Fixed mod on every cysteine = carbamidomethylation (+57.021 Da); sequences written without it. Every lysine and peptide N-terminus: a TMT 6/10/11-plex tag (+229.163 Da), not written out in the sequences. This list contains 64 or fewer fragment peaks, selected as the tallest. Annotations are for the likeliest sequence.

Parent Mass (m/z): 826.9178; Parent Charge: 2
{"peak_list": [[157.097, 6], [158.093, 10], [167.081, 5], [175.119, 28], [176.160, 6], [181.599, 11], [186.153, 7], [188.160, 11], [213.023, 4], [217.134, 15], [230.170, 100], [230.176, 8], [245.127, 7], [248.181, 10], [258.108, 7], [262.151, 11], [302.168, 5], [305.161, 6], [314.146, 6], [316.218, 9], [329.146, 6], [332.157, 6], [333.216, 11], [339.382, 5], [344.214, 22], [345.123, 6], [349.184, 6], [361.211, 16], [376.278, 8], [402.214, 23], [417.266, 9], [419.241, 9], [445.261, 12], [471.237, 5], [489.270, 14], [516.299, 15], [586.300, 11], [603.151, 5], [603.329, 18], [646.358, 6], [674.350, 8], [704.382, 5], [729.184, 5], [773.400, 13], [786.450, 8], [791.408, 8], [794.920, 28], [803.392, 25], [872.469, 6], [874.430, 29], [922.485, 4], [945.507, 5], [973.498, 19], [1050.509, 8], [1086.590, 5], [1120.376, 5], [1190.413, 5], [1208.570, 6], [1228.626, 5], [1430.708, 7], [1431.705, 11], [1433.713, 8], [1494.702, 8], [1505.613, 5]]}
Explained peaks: y1 at 175.119; y3 at 419.241; y11 at 1208.570; b1 at 344.214; b2 at 445.261; b3 at 516.299; b4 at 603.329; b5 at 704.382; b6 at 791.408; b8 at 1050.509; y1-17 at 158.093; y2-17 at 305.161; y3-17 at 402.214; b4-17 at 586.300; b6-18 at 773.400; b7-18 at 872.469; a1 at 316.218; a2 at 417.266; int CPS at 345.123; whole tag at 230.170
Sequence: NTASTSVCPSPFR
Chance of being right: 0.99
Alternatives: none
Modifications: only the fixed ones; Error: +1.2 ppm; Matched intensity: 45%; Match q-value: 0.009; Source protein: Receptor-type tyrosine-protein phosphatase R (Ptprr, O08617); Residues: 314-326

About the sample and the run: Derived from Rattus norvegicus. The sample: material: whole brain. The peptides result from digestion with trypsin. The instrument was Orbitrap Fusion, and the fragmentation method was HCD.